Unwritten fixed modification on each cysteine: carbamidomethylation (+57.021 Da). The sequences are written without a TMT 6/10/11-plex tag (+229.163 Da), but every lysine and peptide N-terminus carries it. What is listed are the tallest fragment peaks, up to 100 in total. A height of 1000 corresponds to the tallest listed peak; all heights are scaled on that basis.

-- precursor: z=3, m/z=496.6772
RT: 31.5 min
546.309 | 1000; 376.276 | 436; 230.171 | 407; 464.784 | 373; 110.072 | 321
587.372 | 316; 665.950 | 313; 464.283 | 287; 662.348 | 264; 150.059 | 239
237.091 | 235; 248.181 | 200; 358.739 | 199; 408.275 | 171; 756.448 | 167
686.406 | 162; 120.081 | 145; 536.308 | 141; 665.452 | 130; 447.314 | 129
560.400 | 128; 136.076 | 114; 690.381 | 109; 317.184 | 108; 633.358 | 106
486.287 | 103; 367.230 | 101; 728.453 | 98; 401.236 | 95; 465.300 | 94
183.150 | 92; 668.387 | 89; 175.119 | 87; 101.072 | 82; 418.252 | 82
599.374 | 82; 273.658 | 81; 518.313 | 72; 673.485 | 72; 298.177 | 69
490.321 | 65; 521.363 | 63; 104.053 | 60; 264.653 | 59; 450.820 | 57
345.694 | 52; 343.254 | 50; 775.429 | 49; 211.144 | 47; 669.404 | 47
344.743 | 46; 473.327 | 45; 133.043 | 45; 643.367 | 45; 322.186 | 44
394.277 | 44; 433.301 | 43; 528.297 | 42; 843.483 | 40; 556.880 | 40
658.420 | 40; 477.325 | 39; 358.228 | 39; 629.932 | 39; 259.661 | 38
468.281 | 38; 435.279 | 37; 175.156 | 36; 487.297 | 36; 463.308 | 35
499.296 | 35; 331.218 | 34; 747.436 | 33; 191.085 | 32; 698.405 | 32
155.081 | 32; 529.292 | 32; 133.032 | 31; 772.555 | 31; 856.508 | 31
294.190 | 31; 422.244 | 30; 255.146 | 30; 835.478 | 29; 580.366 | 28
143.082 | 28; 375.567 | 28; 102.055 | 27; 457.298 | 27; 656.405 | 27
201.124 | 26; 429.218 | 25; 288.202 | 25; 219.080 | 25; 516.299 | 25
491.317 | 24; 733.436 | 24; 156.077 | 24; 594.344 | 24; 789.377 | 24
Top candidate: KEVIIAK
Probability correct: 70%
Could also be: IKDILAK (20%)
Observed mass: 1487.010 Da
Fragment ions, taking the likeliest candidate:
ion	m/z
y1	376.276
y2	447.314
y3	560.400
y4	673.485
y5	772.555
b2(2+)	358.739
b3(2+)	408.275
b5(2+)	521.363
b6(2+)	556.880
imm E	102.055
whole tag	230.171
Another precursor seems to contribute: QQLSIGPCK [z=3] - b2 486.287, y2 536.308, b3 599.374, y3 633.358, b4 686.406, y4 690.381, b6 856.508

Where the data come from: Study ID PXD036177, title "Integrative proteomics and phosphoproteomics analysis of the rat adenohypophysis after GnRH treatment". Organism(s): Rattus norvegicus. Recorded for this sample: material: adenohypophysis; multiplexed conditions: negative control and GnRH (gonadorelin) treated. The peptides come from proteins digested with trypsin. MS instrument: Q Exactive HF | fragmentation: HCD.